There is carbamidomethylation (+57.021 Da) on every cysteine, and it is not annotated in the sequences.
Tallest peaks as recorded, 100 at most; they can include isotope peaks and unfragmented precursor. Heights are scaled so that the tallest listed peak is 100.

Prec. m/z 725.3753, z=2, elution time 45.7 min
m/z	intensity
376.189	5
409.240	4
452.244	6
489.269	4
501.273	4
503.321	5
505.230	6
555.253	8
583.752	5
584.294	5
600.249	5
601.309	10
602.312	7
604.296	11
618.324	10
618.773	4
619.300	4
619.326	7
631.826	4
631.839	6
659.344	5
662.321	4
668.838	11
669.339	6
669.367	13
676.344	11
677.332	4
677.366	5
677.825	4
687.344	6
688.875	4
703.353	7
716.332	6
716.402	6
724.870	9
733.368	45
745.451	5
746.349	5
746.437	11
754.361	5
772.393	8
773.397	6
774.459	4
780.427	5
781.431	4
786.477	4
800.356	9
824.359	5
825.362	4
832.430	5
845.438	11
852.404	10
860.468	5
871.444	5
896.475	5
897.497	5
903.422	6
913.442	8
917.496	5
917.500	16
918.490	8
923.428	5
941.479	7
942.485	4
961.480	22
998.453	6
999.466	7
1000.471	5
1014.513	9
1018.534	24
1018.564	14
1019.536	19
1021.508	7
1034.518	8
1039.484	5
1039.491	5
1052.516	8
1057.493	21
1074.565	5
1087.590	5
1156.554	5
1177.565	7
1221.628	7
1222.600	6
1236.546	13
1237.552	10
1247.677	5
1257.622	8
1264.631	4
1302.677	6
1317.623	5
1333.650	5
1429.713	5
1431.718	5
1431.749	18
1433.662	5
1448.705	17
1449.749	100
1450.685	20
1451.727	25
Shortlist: {"VEFIDIGGPSM[+15.9949]LR": 0.99}
Calculated mass: 1448.7334 Da
Error: +1.9 ppm
Explained intensity: 29%
Cleavages seen: 6 of 12
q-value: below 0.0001
Organism: Chryseobacterium nematophagum
Neutral mass: 1448.736 Da
Order not shown by the fragments: V1-E2, G8-R13
What each peak is: b3 (376.189) | b4 (489.269) | y5-H2O (601.309) | y5-H2O iso1 (602.312) | b5 (604.296) | y7-CH4SO (669.367) | y6 (676.344) | y7-NH3 (716.332) | y7 (733.368) | y9 (961.480) | y10 (1074.565) | y11 (1221.628) | b12-H2O (1257.622) | y12-NH3 (1333.650) | precursor (1449.749)

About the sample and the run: The origin of the sample is Chryseobacterium nematophagum. The sample: material: culture supernatant (secreted proteins); time: overnight culture; extract: TCA precipitation. Proteins were subjected to digestion with trypsin. Measurements were performed with timsTOF HT as the instrument.